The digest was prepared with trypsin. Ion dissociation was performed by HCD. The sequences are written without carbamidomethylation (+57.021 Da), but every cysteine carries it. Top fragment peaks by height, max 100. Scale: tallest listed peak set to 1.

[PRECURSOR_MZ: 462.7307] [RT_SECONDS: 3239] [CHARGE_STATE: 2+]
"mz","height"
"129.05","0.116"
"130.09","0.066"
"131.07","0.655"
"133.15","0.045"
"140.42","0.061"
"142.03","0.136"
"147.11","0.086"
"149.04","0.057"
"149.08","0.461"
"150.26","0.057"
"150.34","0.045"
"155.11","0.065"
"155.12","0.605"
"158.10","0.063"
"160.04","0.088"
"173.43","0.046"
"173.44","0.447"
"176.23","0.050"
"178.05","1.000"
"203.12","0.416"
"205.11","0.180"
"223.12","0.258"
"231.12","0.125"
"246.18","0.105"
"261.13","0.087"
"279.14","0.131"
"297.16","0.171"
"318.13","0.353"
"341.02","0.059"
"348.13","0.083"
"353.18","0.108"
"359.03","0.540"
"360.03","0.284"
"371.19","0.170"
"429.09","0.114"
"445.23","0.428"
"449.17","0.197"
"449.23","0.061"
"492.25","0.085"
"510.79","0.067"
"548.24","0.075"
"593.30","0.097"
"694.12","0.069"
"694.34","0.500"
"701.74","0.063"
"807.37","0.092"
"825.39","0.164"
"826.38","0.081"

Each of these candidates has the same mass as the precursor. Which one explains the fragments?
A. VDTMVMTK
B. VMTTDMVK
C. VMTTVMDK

Select B (VMTTDMVK). b and y ions matched to peaks: 2 for A, 9 for B and 7 for C.

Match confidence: 99%
Fragment ions: 694.34 = y6, 203.12 = a2, 318.13 = int(TTD), 449.17 = int(MTTD), 297.16 = y5^2, 825.39 = y7, 231.12 = b2, 246.18 = y2, 593.30 = y5, 807.37 = y7-H2O, 147.11 = y1, 492.25 = y4, 548.24 = b5, 130.09 = y1-NH3